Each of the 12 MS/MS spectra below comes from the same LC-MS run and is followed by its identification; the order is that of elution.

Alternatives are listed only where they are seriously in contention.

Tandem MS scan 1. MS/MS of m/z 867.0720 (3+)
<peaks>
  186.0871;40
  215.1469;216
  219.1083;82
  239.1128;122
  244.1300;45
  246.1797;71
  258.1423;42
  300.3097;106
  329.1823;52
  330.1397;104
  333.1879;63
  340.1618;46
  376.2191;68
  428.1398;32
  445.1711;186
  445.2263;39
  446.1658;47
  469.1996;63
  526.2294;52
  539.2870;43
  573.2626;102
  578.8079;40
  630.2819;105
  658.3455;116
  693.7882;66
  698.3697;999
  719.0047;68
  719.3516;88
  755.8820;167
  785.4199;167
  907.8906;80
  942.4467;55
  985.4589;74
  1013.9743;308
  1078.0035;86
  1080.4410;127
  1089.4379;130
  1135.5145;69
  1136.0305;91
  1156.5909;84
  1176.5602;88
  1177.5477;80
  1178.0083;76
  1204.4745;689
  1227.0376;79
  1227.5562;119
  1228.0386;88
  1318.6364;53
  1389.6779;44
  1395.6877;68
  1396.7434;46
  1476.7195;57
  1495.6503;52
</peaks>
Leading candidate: SGGQDKGSQEDDPAASQRPPSNSGVK, probable, 90%
Formula: C103H167N35O44
Protein match: Transcription factor 20 (Tcf20, Q9EPQ8)
Matched peaks: 186.09 is internal-GQ | 244.13 is y5-17^2 | 246.18 is y2 | 330.14 is b4 | 428.14 is b5-17 | 445.17 is b5 | 573.26 is b6 | 578.81 is y11^2 | 630.28 is b7 | 698.37 is y14^2 | 755.88 is y15^2 | 785.42 is y8 | 907.89 is b18^2 | 985.46 is y19^2 | 1013.97 is y20^2 | 1078.00 is y21^2 | 1089.44 is b11 | 1135.51 is y22^2 | 1156.59 is y11 | 1204.47 is b12 | 1227.04 is b25^2

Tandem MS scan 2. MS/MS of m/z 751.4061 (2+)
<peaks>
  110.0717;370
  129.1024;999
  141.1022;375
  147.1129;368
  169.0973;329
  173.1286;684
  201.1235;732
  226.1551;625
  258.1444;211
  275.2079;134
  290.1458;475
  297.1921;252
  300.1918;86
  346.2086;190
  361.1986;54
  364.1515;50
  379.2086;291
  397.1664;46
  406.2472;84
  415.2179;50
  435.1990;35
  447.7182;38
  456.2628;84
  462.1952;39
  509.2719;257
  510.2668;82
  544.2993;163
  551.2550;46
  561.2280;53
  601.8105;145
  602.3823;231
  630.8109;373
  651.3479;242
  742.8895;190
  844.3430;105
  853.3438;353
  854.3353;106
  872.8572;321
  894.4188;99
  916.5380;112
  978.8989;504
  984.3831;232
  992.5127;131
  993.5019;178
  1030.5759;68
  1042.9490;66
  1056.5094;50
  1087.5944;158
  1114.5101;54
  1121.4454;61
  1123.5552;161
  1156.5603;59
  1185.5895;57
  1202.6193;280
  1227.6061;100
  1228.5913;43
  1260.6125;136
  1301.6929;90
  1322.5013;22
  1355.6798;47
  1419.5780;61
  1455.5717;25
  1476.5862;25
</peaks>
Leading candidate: SLVDGNGEKPVMKK, confident, 99%
Formula: C64H112N18O21S
Protein match: Lymphocyte-specific helicase (Hells, Q60848)
Matched peaks: 129.10 is y1-18 | 147.11 is y1 | 173.13 is a2 | 201.12 is b2 | 275.21 is y2 | 300.19 is b3 | 406.25 is y3 | 415.22 is b4 | 456.26 is internal-KPVM | 544.30 is y10^2 | 601.81 is y11^2 | 651.35 is y12^2 | 742.89 is p-17^2 | 916.54 is y8 | 1030.58 is y9 | 1087.59 is y10 | 1185.59 is y11-17 | 1202.62 is y11 | 1227.61 is b12 | 1301.69 is y12
Another precursor seems to contribute: APKPDGPGGGPGGSHMGGNYGDDR, charge 3, m/z 751.66; its peaks: 169.10 is b2 | 290.15 is y2 | 297.19 is b3 | 462.20 is y4 | 509.27 is b5 | 853.34 is y8 | 984.38 is y9 | 1121.45 is y10 | 1419.58 is y14 | 1476.59 is y15

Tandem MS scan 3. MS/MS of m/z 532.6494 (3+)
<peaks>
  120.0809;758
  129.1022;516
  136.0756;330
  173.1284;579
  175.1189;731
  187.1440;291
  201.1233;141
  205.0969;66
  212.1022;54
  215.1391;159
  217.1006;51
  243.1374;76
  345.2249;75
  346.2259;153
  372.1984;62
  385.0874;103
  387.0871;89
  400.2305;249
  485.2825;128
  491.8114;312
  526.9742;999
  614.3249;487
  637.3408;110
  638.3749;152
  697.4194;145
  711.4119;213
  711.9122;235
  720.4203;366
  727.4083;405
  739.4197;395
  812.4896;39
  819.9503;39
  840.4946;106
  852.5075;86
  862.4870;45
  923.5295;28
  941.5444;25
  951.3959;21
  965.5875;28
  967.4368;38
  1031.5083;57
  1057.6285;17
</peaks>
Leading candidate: RNTLELITVRPQR, confident, 99%
Formula: C68H122N24O20
Protein match: Anillin (Anln, Q8K298)
Matched peaks: 173.13 is internal-TV-28 | 175.12 is y1 | 187.14 is internal-TL-28 | 201.12 is internal-TV | 215.14 is internal-TL | 372.20 is b3 | 400.23 is y3 | 485.28 is b4 | 491.81 is y8^2 | 526.97 is p-17^3 | 614.32 is b5 | 638.37 is y5-17 | 711.41 is b12^2 | 711.91 is y12-17^2 | 720.42 is y12^2 | 727.41 is b6 | 739.42 is y6-17 | 840.49 is b7 | 852.51 is y7-17 | 923.53 is b8-18 | 941.54 is b8 | 965.59 is y8-17

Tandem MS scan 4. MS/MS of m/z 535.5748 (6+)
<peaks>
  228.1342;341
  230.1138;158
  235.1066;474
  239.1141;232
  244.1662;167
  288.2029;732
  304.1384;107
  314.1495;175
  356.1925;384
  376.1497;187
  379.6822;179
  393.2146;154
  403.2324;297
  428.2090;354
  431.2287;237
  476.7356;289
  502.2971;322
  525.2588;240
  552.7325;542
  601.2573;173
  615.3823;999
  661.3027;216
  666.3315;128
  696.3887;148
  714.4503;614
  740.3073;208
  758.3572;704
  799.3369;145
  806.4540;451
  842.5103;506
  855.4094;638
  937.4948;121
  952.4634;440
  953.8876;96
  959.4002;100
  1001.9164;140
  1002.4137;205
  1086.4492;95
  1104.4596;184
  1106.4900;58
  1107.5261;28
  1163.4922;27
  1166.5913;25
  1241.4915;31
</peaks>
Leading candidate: THAKDGESYDPYDFSEAETQMPQVHTPK, probable, 90%
Formula: C139H202N36O50S
Protein match: DNA replication licensing factor MCM3 (Mcm3, P25206)
Matched peaks: 239.11 is b2 | 244.17 is y2 | 552.73 is b10^2 | 601.26 is b11^2 | 740.31 is b13^2 | 806.45 is y7 | 937.49 is y8 | 1086.45 is b10-18 | 1104.46 is b10 | 1166.59 is y10
Another precursor seems to contribute: LNQVIVDIR, charge 2, m/z 535.32; its peaks: 228.13 is b2 | 288.20 is y2 | 356.19 is b3 | 403.23 is y3 | 502.30 is y4 | 615.38 is y5 | 714.45 is y6 | 842.51 is y7

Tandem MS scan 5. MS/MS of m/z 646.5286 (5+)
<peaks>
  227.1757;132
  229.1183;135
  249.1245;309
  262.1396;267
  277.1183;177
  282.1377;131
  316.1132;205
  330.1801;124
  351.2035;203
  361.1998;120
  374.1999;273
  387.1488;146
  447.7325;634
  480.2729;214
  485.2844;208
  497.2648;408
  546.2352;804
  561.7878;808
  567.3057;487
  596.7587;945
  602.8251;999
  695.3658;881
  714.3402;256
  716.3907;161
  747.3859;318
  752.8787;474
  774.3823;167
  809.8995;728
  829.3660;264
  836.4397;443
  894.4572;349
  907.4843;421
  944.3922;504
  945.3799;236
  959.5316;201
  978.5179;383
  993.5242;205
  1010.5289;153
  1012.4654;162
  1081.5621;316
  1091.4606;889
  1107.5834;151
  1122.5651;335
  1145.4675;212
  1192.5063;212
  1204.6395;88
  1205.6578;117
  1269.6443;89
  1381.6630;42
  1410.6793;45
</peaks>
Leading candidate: LVPGRHDIAFVEFENDGQAGAARDALQGFK, probable, 90%
Formula: C143H218N42O44
Protein match: U2 small nuclear ribonucleoprotein B'' (Snrpb2, Q9CQI7)
Matched peaks: 351.20 is y3 | 480.27 is b9^2 | 567.31 is y11^2 | 602.83 is y12^2 | 695.37 is y14^2 | 752.88 is y15^2 | 809.90 is y16^2 | 959.53 is b9 | 1012.47 is y19^2 | 1204.64 is y12

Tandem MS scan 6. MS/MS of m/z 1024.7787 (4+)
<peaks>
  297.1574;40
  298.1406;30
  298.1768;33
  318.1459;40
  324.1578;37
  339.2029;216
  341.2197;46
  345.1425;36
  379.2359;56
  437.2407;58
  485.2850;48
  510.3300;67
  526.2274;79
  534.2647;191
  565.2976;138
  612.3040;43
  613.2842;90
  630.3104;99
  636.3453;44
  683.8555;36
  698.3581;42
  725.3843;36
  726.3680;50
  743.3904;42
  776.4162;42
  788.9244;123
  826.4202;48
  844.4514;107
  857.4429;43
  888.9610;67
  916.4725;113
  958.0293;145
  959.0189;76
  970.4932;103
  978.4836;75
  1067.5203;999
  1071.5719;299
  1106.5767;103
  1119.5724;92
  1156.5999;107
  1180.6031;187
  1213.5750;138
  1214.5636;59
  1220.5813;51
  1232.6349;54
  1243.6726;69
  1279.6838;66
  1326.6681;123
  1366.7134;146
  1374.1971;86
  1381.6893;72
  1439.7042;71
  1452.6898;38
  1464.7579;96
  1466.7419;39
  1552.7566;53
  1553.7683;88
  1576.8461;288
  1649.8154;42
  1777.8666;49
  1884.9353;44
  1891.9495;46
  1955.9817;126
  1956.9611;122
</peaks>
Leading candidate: ATTENLLNLVDQEERSAAPEPIQPISVIPGSGGEKGNHK, probable, 90%
Formula: C175H287N51O62
Protein match: TGF-beta-activated kinase 1 and MAP3K7-binding protein 3 (Tab3, Q571K4)
Matched peaks: 298.14 is internal-APE | 298.18 is internal-PIS | 324.16 is y10^3 | 339.20 is internal-PIQ | 341.22 is internal-NLL | 345.14 is internal-TEN | 437.24 is internal-PEPI | 510.33 is internal-PISVI | 534.26 is y11^2 | 565.30 is internal-PEPIQ | 612.30 is b6-18 | 613.28 is b6-17 | 630.31 is b6 | 683.86 is y14^2 | 725.38 is b7-18 | 726.37 is b7-17 | 743.39 is b7 | 788.92 is y16^2 | 826.42 is y8 | 844.45 is y17-17^2 | 857.44 is b8 | 958.03 is y19^2 | 978.48 is b18^2 | 1067.52 is y11 | 1106.58 is y22^2 | 1180.60 is y12 | 1279.68 is y13 | 1366.71 is y14 | 1552.76 is b14-18 | 1553.77 is b14-18 13C | 1576.85 is y16 | 1884.94 is b17 | 1955.98 is b18

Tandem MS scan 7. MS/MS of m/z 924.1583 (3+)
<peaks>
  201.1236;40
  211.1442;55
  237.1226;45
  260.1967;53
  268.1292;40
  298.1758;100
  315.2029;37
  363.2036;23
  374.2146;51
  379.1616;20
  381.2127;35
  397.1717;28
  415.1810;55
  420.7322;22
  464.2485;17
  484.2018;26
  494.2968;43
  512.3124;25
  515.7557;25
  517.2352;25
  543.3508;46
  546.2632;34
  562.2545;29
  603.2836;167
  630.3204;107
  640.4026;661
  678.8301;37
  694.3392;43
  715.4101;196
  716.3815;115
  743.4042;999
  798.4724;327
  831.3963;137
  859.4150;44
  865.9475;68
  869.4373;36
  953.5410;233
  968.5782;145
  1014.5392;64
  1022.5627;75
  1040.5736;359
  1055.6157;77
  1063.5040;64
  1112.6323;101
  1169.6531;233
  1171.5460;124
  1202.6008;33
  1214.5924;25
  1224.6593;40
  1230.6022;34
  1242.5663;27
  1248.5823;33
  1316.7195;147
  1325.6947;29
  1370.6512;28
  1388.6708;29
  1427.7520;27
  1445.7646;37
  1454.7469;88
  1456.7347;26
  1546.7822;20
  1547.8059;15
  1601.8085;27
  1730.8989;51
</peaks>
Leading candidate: SSRGELIPISPSTEFGGSGIGTPPSVLK, confident, 99%
Formula: C122H200N32O41
Protein match: Myb-related protein B (Mybl2, P48972)
Matched peaks: 201.12 is internal-IS | 211.14 is internal-IP | 260.20 is y2 | 298.18 is internal-PIS | 363.20 is b7-18^2 | 381.21 is internal-PPSV | 415.18 is internal-PSTE | 420.73 is b8^2 | 494.30 is internal-PPSVL | 517.24 is b5 | 543.35 is y5 | 562.25 is internal-PSTEF | 630.32 is b6 | 640.40 is y6 | 715.41 is a7 | 743.40 is b7 | 798.47 is y8 | 865.95 is y18^2 | 953.54 is b9 | 968.58 is y10 | 1014.54 is y21^2 | 1022.56 is b10-18 | 1040.57 is b10 | 1055.62 is y11 | 1112.63 is y12 | 1169.65 is y13 | 1224.66 is b12 | 1316.72 is y14 | 1325.69 is b13 | 1427.75 is y15-18 | 1445.76 is y15 | 1454.75 is b14 | 1601.81 is b15 | 1730.90 is y18

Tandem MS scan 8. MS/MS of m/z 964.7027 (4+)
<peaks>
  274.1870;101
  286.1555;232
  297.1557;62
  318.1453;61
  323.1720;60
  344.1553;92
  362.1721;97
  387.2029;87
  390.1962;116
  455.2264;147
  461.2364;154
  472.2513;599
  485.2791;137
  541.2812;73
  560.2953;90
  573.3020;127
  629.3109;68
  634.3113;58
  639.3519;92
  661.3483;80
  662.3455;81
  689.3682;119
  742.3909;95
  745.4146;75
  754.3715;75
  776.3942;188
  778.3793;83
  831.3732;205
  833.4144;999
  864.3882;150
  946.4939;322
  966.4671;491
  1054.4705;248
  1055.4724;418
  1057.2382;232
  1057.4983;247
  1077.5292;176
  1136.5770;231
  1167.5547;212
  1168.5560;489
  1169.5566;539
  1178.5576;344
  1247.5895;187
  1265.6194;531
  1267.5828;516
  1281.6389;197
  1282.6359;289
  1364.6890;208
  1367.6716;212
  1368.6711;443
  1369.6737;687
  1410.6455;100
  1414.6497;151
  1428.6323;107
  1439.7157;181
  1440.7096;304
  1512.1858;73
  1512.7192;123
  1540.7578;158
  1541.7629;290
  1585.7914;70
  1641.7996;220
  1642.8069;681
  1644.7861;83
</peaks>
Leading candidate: TDSTGTHSLYTTYKDYEIMFHVSTMLPYTPNNK, probable, 90%
Formula: C172H255N41O56S2
Protein match: Signal-induced proliferation-associated 1-like protein 1 (Sipa1l1, Q8C0T5)
Matched peaks: 362.17 is internal-PYT | 455.23 is y4-17 | 472.25 is y4 | 573.30 is y5 | 831.37 is b21^3 | 833.41 is y7 | 864.39 is b22^3 | 946.49 is y8 | 1077.53 is y9 | 1247.59 is y11-18 | 1265.62 is y11 | 1364.69 is y12 | 1428.63 is b13 | 1512.19 is b26^2
Another precursor seems to contribute: WVTTASLLDYDTVAGADK, charge 2, m/z 963.48; its peaks: 286.16 is b2 | 387.20 is b3 | 390.20 is y4 | 461.24 is y5 | 661.35 is y7 | 1054.47 is y10 | 1167.55 is y11 | 1367.67 is y13

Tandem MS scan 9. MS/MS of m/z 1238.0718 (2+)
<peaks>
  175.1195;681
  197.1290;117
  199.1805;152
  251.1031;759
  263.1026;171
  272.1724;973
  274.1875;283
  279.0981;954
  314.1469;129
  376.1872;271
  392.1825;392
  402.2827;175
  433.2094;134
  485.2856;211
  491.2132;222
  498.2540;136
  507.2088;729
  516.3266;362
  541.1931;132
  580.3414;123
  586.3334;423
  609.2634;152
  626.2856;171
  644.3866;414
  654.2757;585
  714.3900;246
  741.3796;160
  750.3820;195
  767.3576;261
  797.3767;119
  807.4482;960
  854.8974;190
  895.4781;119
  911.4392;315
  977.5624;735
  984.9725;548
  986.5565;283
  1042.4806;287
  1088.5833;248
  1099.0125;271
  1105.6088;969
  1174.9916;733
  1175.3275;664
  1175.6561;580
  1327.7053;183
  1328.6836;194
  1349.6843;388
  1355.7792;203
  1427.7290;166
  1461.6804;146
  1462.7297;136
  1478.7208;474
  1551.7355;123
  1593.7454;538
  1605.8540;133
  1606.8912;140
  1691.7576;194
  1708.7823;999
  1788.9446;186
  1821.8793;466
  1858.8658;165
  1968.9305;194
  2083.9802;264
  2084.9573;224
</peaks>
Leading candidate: DYLDFLDDEEDQGIYQNKVR, confident, 99%
Formula: C108H159N27O40
Protein match: DNA replication licensing factor MCM3 (Mcm3, P25206)
Matched peaks: 175.12 is y1 | 251.10 is a2 | 263.10 is internal-DF | 274.19 is y2 | 279.10 is b2 | 376.19 is internal-LDF | 392.18 is b3 | 402.28 is y3 | 491.21 is internal-DFLD | 507.21 is b4 | 516.33 is y4 | 626.29 is a5 | 644.39 is y5 | 654.28 is b5 | 767.36 is b6 | 797.38 is y13^2 | 807.45 is y6 | 854.90 is y14^2 | 911.44 is y15^2 | 977.56 is y8 | 984.97 is y16^2 | 1042.48 is y17^2 | 1088.58 is y9-17 | 1099.01 is y18^2 | 1105.61 is y9 | 1349.68 is y11 | 1461.68 is y12-17 | 1478.72 is y12 | 1593.75 is y13 | 1691.76 is y14-17 | 1708.78 is y14 | 1821.88 is y15 | 1968.93 is y16 | 2083.98 is y17

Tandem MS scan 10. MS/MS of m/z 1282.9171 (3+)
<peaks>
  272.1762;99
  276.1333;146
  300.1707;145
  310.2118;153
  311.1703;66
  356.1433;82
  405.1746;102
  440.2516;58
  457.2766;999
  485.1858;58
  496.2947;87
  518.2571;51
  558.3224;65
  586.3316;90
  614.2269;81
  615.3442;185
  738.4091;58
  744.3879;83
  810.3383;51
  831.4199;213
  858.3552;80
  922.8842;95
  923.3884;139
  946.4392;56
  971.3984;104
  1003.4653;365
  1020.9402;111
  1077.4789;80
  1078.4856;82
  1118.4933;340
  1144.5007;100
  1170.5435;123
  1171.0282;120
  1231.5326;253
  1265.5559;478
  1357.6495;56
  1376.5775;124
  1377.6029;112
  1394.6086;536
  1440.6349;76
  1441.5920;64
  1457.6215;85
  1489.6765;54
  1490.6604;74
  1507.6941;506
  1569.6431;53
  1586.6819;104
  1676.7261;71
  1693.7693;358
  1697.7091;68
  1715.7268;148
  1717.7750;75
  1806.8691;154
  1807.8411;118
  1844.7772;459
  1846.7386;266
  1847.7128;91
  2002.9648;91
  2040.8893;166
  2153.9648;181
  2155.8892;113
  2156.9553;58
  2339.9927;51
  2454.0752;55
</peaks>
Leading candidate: FQELSWDHTSPEEEEPVLWLEFDGDSEGTPVNK, confident, 99%
Formula: C172H244N40O61
Protein match: FERM domain-containing protein 8 (Frmd8, Q3UFK8)
Matched peaks: 272.18 is internal-LW-28 | 276.13 is b2 | 300.17 is internal-LW | 310.21 is internal-PVL | 311.17 is internal-PVN | 356.14 is internal-PEE | 405.17 is b3 | 440.25 is y4-17 | 457.28 is y4 | 485.19 is internal-PEEE | 518.26 is b4 | 558.32 is y5 | 614.23 is internal-PEEEE | 615.34 is y6 | 744.39 is y7 | 831.42 is y8 | 858.36 is b14^2 | 922.88 is b15^2 | 923.39 is b15^2 13C | 946.44 is y9 | 971.40 is b16^2 | 1003.47 is y10 | 1020.94 is b17^2 | 1077.48 is b18^2 | 1118.49 is y11 | 1144.50 is b9 | 1170.54 is b19^2 | 1231.53 is b10 | 1265.56 is y12 | 1376.58 is y13-18 | 1377.60 is y13-17 | 1394.61 is y13 | 1457.62 is b12 | 1489.68 is y14-18 | 1490.66 is y14-17 | 1507.69 is y14 | 1569.64 is b13-17 | 1586.68 is b13 | 1676.73 is y15-17 | 1693.77 is y15 | 1697.71 is b14-18 | 1715.73 is b14 | 1806.87 is y16 | 1844.78 is b15 | 2002.96 is y18 | 2040.89 is b17 | 2153.96 is b18

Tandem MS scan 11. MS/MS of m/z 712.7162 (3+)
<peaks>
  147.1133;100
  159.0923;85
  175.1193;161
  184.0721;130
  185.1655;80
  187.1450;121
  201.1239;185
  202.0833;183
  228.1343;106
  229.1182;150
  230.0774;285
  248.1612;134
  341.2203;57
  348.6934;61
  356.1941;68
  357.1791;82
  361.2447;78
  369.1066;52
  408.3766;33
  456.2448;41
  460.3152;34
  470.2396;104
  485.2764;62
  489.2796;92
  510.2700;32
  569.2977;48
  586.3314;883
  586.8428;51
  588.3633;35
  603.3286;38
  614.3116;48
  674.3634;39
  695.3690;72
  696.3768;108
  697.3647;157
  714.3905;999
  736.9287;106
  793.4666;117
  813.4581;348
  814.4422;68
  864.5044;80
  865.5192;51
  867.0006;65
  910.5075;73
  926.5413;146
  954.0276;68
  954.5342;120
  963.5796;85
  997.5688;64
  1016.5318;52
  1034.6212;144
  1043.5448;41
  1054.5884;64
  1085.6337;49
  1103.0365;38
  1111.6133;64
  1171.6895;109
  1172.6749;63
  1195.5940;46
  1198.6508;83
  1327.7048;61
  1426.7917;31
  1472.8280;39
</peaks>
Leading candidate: NDSSFLSTLHAVYLQVLTK, confident, 99%
Formula: C97H154N24O30
Protein match: mRNA-decapping enzyme 1A (Dcp1a, Q91YD3)
Matched peaks: 147.11 is y1 | 202.08 is a2 | 230.08 is b2 | 248.16 is y2 | 361.24 is y3 | 460.32 is y4 | 588.36 is y5 | 736.93 is y13^2 | 793.47 is y14^2 | 864.50 is y7 | 867.00 is y15^2 | 910.51 is y16^2 | 954.03 is y17^2 | 954.53 is y17^2 13C | 963.58 is y8 | 1034.62 is y9 | 1171.69 is y10 | 1472.83 is y13

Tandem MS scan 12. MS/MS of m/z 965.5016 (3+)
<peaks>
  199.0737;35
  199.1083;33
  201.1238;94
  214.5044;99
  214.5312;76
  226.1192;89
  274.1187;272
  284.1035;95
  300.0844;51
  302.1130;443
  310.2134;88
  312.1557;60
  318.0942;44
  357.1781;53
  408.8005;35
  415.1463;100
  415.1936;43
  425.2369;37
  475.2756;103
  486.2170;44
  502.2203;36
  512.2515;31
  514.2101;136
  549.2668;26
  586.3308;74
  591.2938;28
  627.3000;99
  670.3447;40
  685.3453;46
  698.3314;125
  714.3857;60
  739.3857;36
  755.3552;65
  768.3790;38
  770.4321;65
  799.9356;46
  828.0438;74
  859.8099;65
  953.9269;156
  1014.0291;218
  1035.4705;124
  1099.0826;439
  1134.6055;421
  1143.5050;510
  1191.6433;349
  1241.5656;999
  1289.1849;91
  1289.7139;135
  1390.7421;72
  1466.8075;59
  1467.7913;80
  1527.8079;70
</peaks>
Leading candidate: DSDPVLAGIGEEIAHFQKELEELKAR, probable, 90%
Formula: C127H204N34O43
Protein match: Nuclear pore complex protein Nup214 (Nup214, Q80U93)
Matched peaks: 300.08 is b3-18 | 310.21 is internal-PVL | 312.16 is internal-DPV | 318.09 is b3 | 357.18 is internal-GIGE | 415.15 is b4 | 425.24 is internal-DPVL | 486.22 is a5 | 514.21 is b5 | 627.30 is b6 | 698.33 is b7 | 755.36 is b8 | 799.94 is y13^2 | 859.81 is y23^3 | 1014.03 is y17^2 | 1099.08 is y19^2 | 1134.61 is y20^2 | 1289.18 is y23^2 | 1390.74 is y11 | 1527.81 is y12

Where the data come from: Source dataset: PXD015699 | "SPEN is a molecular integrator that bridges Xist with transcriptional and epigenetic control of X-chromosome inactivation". The biological material was derived from Mus musculus. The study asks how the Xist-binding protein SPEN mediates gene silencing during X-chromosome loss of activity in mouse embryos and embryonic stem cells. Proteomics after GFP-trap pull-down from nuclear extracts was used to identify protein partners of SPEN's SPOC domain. Recorded for this sample: material: nuclear extract; extract: GFP-trap immunoprecipitate. Enzyme used for proteolysis: trypsin. The mass spectrometer used was Q Exactive HF-X, with HCD as the fragmentation method.